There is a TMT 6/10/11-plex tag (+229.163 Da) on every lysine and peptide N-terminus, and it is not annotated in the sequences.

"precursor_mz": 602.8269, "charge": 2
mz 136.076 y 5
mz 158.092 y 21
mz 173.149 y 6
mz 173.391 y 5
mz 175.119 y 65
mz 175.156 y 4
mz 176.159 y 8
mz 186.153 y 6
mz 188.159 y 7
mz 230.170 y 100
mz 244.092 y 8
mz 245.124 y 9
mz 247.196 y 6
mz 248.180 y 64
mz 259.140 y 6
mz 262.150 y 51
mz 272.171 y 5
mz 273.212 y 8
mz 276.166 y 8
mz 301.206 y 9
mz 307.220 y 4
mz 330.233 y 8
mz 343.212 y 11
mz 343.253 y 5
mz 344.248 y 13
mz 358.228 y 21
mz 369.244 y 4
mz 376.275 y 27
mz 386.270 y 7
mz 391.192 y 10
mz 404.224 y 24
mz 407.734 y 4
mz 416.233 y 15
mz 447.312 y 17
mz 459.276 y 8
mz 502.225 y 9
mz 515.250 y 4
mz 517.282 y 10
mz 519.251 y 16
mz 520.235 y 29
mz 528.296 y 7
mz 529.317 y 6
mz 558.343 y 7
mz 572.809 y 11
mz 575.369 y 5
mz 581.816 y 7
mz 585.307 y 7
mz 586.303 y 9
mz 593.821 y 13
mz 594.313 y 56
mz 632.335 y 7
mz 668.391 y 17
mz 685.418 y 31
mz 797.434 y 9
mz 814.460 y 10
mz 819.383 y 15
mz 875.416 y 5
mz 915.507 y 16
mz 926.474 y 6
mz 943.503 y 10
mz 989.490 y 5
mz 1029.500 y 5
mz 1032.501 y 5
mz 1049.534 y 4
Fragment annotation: 230.170 [cleaved tag] | 175.119 [y1] | 594.313 [precursor-NH3++] | 262.150 [y2] | 685.418 [b4] | 520.235 [y4] | 158.092 [y1-NH3] | 668.391 [b4-NH3] | 915.507 [a6] | 819.383 [y7] | 593.821 [precursor-H2O++] | 343.212 [b4++] | 943.503 [b6] | 391.192 [y3] | 814.460 [b5] | 797.434 [b5-NH3] | 245.124 [y2-NH3] | 502.225 [y4-H2O] | 386.270 [b1] | 926.474 [b6-NH3] | 407.734 [b5++]
Best match: RLADEESR
Probability correct: 0.98
Molecular formula: C46[13C]4H86N15[15N]O18
Calculated mass: 1203.6411 Da
Intensity explained: 54%
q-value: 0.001
Residues the ladder does not order: L2-D4

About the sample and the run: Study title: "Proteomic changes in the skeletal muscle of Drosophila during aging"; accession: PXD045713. Material from Drosophila melanogaster was analysed. Experimental condition: run type: fraction series; strain: w1118; material: thorax (skeletal muscle), male; mixed conditions: age 1 week and 8 weeks; fraction: 1. Protease for the digest: trypsin. How were the spectra acquired? On Orbitrap Fusion, using HCD.